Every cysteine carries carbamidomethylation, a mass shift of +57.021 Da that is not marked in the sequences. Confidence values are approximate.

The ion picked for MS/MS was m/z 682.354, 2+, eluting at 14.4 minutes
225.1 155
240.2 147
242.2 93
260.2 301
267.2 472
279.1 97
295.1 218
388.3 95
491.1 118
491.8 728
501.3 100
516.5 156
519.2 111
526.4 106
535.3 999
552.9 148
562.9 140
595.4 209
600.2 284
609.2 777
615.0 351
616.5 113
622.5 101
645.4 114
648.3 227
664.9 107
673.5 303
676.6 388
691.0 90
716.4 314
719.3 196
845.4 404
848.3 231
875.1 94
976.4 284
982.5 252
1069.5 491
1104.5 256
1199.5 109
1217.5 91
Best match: FFSHEAEQKIK, 0.99
Modifications: none; Order not fixed by the main ion series: none
Peak labels:
y9^2: 535.3
y10^2 or b10^2: 609.2
y8^2: 491.8
y9: 1069.5
a2: 267.2
y7: 845.4
y6: 716.4
p-H2O^2: 673.5
y2: 260.2
b8: 976.4
b9: 1104.5
y8: 982.5
b7: 848.3
b5: 648.3
b2: 295.1
b6: 719.3
y4: 516.5
b9^2: 552.9
a4: 491.1
y5: 645.4
b4: 519.2
b10-H2O: 1199.5
y9-H2O^2: 526.4
b4-H2O: 501.3
y3: 388.3
y2-H2O: 242.2
b10: 1217.5

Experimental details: This one is from Caenorhabditis elegans. Sample details: strain: N2; genotype: wild type; material: whole worms; time: young adult; extract: amyloid enrichment (water-recovered, NaCl-precipitated insoluble fraction). The proteins were cleaved with trypsin. MS/MS on Orbitrap Fusion Lumos, fragmentation by HCD. Fragment tolerance: 0.5 m/z.